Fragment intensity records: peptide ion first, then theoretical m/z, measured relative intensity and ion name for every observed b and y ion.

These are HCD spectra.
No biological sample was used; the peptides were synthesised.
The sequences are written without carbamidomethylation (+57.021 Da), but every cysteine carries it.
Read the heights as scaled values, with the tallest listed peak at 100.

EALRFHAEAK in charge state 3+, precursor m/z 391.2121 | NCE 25
(147.113 38) y1;(201.087 30) b2;(209.618 2) y4^2;(218.150 100) y2;(278.148 16) y5^2;(347.193 12) y3;
(351.682 12) y6^2;(377.703 35) b6^2;(413.222 25) b7^2;(418.230 73) y4;(429.733 21) y7^2;(470.272 4) b4;
(477.743 23) b8^2;(486.275 57) y8^2;(513.262 53) b9^2;(521.793 38) y9^2;(555.289 7) y5;(617.341 4) b5;
(702.357 2) y6;(754.399 7) b6;(825.437 5) b7

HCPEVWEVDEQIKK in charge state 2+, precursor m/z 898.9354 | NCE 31
(147.113 2) y1;(275.208 11) y2;(298.097 100) b2;(388.292 4) y3;(516.350 4) y4;(524.192 2) b4;
(623.261 7) b5;(645.393 9) y5;(750.391 4) y12^2;(760.420 5) y6;(809.340 4) b6;(830.406 18) y13^2;
(859.488 5) y7;(938.383 5) b7;(988.531 5) y8;(1037.451 5) b8;(1152.478 5) b9;(1174.610 15) y9;
(1273.679 5) y10;(1281.521 4) b10;(1402.721 2) y11;(1409.579 5) b11;(1499.774 71) y12;(1522.663 5) b12;
(1659.805 4) y13

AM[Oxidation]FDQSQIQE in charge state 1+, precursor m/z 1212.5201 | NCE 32
(219.080 100) b2;(276.119 35) y2;(366.148 38) b3;(389.203 13) y3;(481.175 64) b4;(517.262 12) y4;
(609.234 56) b5;(696.266 36) b6;(824.324 31) b7;(937.408 13) b8

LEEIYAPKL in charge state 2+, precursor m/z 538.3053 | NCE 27
(132.102 2) y1;(243.134 70) b2;(260.197 4) y2;(296.179 1) y5^2;(357.250 48) y3;(372.177 40) b3;
(428.287 23) y4;(472.758 1) b8^2;(481.763 2) y8^2;(485.261 9) b4;(591.350 48) y5;(648.324 3) b5;
(704.434 26) y6;(719.361 4) b6;(833.477 100) y7;(944.509 4) b8;(962.519 30) y8

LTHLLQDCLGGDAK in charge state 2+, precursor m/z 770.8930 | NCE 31
(147.113 21) y1;(218.150 39) y2;(333.177 9) y3;(352.198 83) b3;(447.220 21) y5;(465.282 40) b4;
(560.304 8) y6;(578.366 25) b5;(663.827 90) y12^2;(706.425 8) b6;(714.351 42) y13^2;(720.334 25) y7;
(821.452 11) b7;(835.361 24) y8;(963.420 48) y9;(981.482 7) b8;(1076.504 100) y10;(1189.588 60) y11;
(1323.636 10) b12

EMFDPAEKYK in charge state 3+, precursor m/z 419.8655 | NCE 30
(147.113 6) y1;(261.090 2) b2;(310.176 8) y2;(319.679 1) y5^2;(368.205 100) y6^2;(425.719 13) y7^2;
(438.271 6) y3;(499.253 6) y8^2;(567.314 13) y4;(638.351 23) y5;(735.404 44) y6;(850.430 5) y7

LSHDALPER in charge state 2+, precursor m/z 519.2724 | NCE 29
(175.119 8) y1;(201.123 2) b2;(338.182 7) b3;(401.214 17) y3;(419.214 100) y7^2;(453.209 7) b4;
(462.730 37) y8^2;(514.298 9) y4;(524.246 8) b5;(585.336 25) y5;(637.330 5) b6;(700.362 43) y6;
(837.421 6) y7;(924.453 2) y8

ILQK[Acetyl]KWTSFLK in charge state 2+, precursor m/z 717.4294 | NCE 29
(147.113 34) y1;(227.175 22) b2;(260.197 26) y2;(355.234 16) b3;(407.265 9) y3;(494.297 19) y4;
(514.300 2) b8^2;(525.340 19) b4;(540.316 12) y8^2;(587.835 7) b9^2;(595.345 82) y5;(604.345 59) y9^2;
(644.377 3) b10^2;(653.434 5) b5;(660.887 100) y10^2;(781.424 58) y6;(839.514 10) b6;(909.519 53) y7;
(940.561 8) b7;(1027.594 6) b8;(1079.625 54) y8;(1174.662 17) b9;(1207.683 47) y9;(1287.746 11) b10;
(1320.767 4) y10

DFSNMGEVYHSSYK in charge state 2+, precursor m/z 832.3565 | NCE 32
(147.113 15) y1;(263.103 55) b2;(310.176 11) y2;(350.135 16) b3;(397.208 11) y3;(464.178 11) b4;
(484.240 35) y4;(535.251 3) y9^2;(595.218 10) b5;(600.771 7) y10^2;(621.299 43) y5;(657.793 7) y11^2;
(701.309 12) y12^2;(774.843 4) y13^2;(781.282 3) b7;(784.362 49) y6;(880.351 2) b8;(883.431 31) y7;
(1012.473 16) y8;(1069.495 100) y9;(1180.473 3) b10;(1200.535 35) y10;(1314.578 17) y11;(1401.610 19) y12

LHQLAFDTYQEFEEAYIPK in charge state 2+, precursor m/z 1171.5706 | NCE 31
(147.113 13) y1;(244.166 100) y2;(251.150 86) b2;(357.250 12) y3;(379.209 81) b3;(492.293 18) b4;
(520.313 7) y4;(563.330 24) b5;(591.350 6) y5;(609.301 3) b10^2;(673.822 3) b11^2;(710.398 11) b6;
(720.393 5) y6;(747.357 4) b12^2;(811.878 4) b13^2;(825.425 9) b7;(876.399 4) b14^2;(926.473 7) b8;
(1089.536 7) b9;(1125.546 3) y9;(1346.638 7) b11;(1517.716 5) y12;(1779.811 3) y14;(1822.828 3) b15

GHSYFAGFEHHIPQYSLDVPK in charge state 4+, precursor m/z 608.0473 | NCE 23
(147.113 2) y1;(195.088 27) b2;(244.166 27) y2;(282.120 3) b3;(329.692 3) y6^2;(343.234 18) y3;
(411.224 10) y7^2;(458.261 12) y4;(494.230 11) b13^3;(521.604 3) y13^3;(523.779 100) y9^2;(536.916 68) b14^3;
(570.626 3) y14^3;(571.345 18) y5;(580.322 7) y10^2;(589.634 12) y15^3;(591.271 25) b15^3;(592.251 3) b5;
(620.281 12) b16^3;(635.773 35) b11^2;(658.377 45) y6;(662.335 3) y17^3;(663.289 3) b6;(692.315 68) b12^2;
(696.318 25) b18^3;(717.380 9) y12^2;(720.310 14) b7;(729.341 2) b19^3;(745.701 28) y19^3;(781.902 9) y13^2;
(804.871 30) b14^2;(821.440 51) y7;(883.947 12) y15^2;(886.402 3) b15^2;(919.465 3) y16^2;(949.499 3) y8;
(1043.974 3) b18^2;(1046.552 10) y9